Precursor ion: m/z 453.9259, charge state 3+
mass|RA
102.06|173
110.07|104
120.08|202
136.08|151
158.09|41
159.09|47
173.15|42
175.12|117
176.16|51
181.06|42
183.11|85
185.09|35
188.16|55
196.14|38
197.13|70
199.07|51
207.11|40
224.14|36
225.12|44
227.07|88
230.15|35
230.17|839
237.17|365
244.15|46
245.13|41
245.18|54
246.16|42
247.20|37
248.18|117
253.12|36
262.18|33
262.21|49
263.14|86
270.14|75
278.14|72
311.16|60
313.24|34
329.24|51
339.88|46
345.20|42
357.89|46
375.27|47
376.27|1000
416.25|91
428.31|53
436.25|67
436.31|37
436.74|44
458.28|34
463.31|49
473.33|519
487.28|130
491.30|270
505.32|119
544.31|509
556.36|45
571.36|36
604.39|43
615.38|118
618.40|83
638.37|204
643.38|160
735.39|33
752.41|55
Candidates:
1. (tmt)-WAGVEDPK(tmt) (high)
Chemical formula: C57[13C]8H100N12[15N]2O17; Calculated monoisotopic mass: 1358.7600 Da; Protein match: U3 small nucleolar ribonucleoprotein protein IMP4 (Imp4, Q8VHZ7); Species: Mus musculus; Observed mass: 1358.756 Da; Order not shown by the fragments: E5-D6
Fragment annotation: 102.06 [Imm-E], 159.09 [Imm-W], 230.17 [whole tag], 237.17 [y2++], 376.27 [y1], 416.25 [b1], 473.33 [y2], 487.28 [b2], 544.31 [b3], 615.38 [a4], 643.38 [b4]

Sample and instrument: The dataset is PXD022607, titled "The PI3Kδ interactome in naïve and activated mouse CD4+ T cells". The biological material was derived from Mus musculus. Sample conditions: material: CD4+ T cell blasts; extract: streptavidin affinity purification; mixed: p110δ-AviTag vs control pull-down, unstimulated vs TCR-stimulated. The digestion used trypsin. These are HCD spectra acquired on Q Exactive Plus.